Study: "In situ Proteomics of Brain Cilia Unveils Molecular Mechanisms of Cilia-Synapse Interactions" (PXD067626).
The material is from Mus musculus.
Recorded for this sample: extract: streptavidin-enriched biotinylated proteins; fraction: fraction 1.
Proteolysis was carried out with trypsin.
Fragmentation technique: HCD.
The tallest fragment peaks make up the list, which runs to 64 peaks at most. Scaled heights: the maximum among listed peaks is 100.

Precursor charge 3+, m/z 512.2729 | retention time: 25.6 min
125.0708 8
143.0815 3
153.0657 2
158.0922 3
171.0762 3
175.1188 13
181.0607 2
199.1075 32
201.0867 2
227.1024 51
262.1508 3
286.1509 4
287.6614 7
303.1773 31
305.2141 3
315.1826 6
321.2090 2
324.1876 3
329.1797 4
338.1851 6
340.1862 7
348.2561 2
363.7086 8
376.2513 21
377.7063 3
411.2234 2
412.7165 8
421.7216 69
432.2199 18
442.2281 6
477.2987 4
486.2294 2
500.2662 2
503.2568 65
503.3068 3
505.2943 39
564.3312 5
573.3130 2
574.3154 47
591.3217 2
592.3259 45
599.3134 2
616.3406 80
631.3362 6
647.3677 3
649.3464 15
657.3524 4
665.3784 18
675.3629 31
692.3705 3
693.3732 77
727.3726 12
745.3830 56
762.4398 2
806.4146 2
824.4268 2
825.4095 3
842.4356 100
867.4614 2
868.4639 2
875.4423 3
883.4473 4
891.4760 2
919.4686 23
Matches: {"[+304.2071]-AESTPEIAEQR": "firm"}
Mods: a TMTpro tag on the N-terminus; Calculated mass: 1533.7959 Da; Precursor error: +0.6 ppm; Explained intensity: 88%; Protein: COP9 signalosome complex subunit 1 (Gps1, Q99LD4); Location: 205-215; Protein's organism: Mus musculus; Precursor neutral mass: 1533.797 Da
Ions assigned:
- y7, 842.4356
- y5, 616.3406
- b4, 693.3732
- y7^2, 421.7216
- y4, 503.2568
- y6, 745.3830
- internal PE, 227.1024
- b3-18, 574.3154
- b3, 592.3259
- b2, 505.2943
- internal TP, 199.1075
- y2, 303.1773
- b4-18, 675.3629
- b6, 919.4686
- b1, 376.2513
- a4, 665.3784
- y3, 432.2199
- y1, 175.1188
- y6-18, 727.3726
- y7-18^2, 412.7165
- internal PEI, 340.1862
- internal IAEQ, 442.2281
- a3, 564.3312
- y2-17, 286.1509
- a2, 477.2987
- y1-17, 158.0922
- intact tag, 305.2141
- y7-17, 825.4095
- y5-17, 599.3134
- y4-17, 486.2294
- a1, 348.2561
- internal PEIA, 411.2234
- y7-18, 824.4268
- a6, 891.4760
- internal AE, 201.0867